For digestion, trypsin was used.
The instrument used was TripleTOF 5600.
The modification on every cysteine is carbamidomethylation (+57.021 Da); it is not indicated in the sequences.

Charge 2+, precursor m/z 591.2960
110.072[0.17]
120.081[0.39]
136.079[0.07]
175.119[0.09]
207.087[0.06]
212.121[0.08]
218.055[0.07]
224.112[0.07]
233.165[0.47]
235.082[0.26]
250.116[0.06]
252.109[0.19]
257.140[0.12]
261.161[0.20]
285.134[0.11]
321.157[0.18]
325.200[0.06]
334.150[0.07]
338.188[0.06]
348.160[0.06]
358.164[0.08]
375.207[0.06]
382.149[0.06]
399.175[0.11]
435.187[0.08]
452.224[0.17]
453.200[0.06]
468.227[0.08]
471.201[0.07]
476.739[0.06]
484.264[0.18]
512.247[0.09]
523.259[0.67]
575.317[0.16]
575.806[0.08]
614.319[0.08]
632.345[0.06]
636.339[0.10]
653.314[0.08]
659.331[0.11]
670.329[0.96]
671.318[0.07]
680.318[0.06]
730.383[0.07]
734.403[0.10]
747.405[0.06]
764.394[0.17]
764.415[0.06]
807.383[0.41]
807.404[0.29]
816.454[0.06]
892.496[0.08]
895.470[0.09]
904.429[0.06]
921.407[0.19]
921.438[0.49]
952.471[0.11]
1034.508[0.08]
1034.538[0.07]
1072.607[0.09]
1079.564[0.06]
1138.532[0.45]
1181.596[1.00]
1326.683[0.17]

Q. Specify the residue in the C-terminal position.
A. R = arginine.

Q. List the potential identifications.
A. FLNHFANYR
Chance of being right: 0.99

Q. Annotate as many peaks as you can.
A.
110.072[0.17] Imm-H
120.081[0.39] Imm-F
136.079[0.07] Imm-Y
175.119[0.09] y1
207.087[0.06] ?
212.121[0.08] ?
218.055[0.07] ?
224.112[0.07] internal-NH-CO
233.165[0.47] a2
235.082[0.26] ?
250.116[0.06] ?
252.109[0.19] internal-NH
257.140[0.12] internal-HF-CO
261.161[0.20] b2
285.134[0.11] internal-HF
321.157[0.18] y2-NH3
325.200[0.06] ?
334.150[0.07] ?
338.188[0.06] y2
348.160[0.06] ?
358.164[0.08] ?
375.207[0.06] b3
382.149[0.06] ?
399.175[0.11] internal-NHF
435.187[0.08] ?
452.224[0.17] y3
453.200[0.06] ?
468.227[0.08] ?
471.201[0.07] ?
476.739[0.06] ?
484.264[0.18] ?
512.247[0.09] ?
523.259[0.67] y4
575.317[0.16] ?
575.806[0.08] ?
614.319[0.08] ?
632.345[0.06] ?
636.339[0.10] ?
653.314[0.08] y5-NH3
659.331[0.11] b5
670.329[0.96] y5
671.318[0.07] ?
680.318[0.06] ?
730.383[0.07] ?
734.403[0.10] ?
747.405[0.06] ?
764.394[0.17] ?
764.415[0.06] ?
807.383[0.41] y6
807.404[0.29] ?
816.454[0.06] ?
892.496[0.08] ?
895.470[0.09] ?
904.429[0.06] ?
921.407[0.19] ?
921.438[0.49] y7
952.471[0.11] ?
1034.508[0.08] y8
1034.538[0.07] ?
1072.607[0.09] ?
1079.564[0.06] ?
1138.532[0.45] ?
1181.596[1.00] ?
1326.683[0.17] ?

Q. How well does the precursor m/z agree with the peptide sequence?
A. That is an error of -0.3 ppm, since the calculated m/z is 591.2962.

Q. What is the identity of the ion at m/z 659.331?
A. Peak at m/z 659.331, assigned b5: the first 5 residues (FLNHF), charge 1+.

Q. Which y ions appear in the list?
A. y1, y2, y3, y4, y5, y6, y7 and y8.

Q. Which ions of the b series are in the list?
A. b2, b3 and b5.